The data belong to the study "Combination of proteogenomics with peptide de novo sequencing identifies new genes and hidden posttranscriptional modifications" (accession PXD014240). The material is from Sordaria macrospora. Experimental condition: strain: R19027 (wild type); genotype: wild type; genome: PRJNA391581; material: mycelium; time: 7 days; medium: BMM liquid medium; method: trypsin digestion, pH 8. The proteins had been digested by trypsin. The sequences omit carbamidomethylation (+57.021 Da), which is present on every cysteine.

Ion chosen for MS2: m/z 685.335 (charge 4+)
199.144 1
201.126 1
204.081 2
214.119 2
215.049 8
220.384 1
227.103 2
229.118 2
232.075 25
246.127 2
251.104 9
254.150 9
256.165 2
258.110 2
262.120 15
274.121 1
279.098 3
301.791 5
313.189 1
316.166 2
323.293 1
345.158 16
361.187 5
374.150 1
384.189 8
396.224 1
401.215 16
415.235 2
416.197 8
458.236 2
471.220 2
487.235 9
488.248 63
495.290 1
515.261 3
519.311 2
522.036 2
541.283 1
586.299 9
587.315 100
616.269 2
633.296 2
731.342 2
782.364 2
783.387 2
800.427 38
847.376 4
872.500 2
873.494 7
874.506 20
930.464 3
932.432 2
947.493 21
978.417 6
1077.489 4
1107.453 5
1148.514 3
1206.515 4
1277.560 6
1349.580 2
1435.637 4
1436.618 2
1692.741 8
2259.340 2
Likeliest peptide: ACLAAVENSDKFEGAEVFNVVSPER - almost certain
Modified residues: only the fixed ones; Monoisotopic mass: 2737.3017 Da; Share of listed intensity explained: 74%; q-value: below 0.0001; Protein: NAD-dependent epimerase/dehydratase domain-containing protein (SMACR_08813, A0A8S8ZDX6); Species: Sordaria macrospora; Precursor neutral mass: 2737.311 Da
Fragment annotation: {"y3": 401.215, "y4": 488.248, "y5": 587.315, "y7": 800.427, "y8": 947.493, "b2": 232.075, "b3": 345.158, "b4": 416.197, "b5": 487.235, "b6": 586.299, "b13": 1435.637, "b15^2": 782.364, "b16": 1692.741, "y3-NH3": 384.189, "y4-NH3": 471.220, "y7-NH3": 783.387, "y8-NH3": 930.464, "a2": 204.081, "int VV": 199.144, "int NV": 214.119, "int PE": 227.103, "int VE": 229.118, "int CL-CO": 246.127, "int LAA": 256.165, "int EGA": 258.110, "int FN": 262.120, "int CL": 274.121, "int NVV": 313.189, "int VFN": 361.187}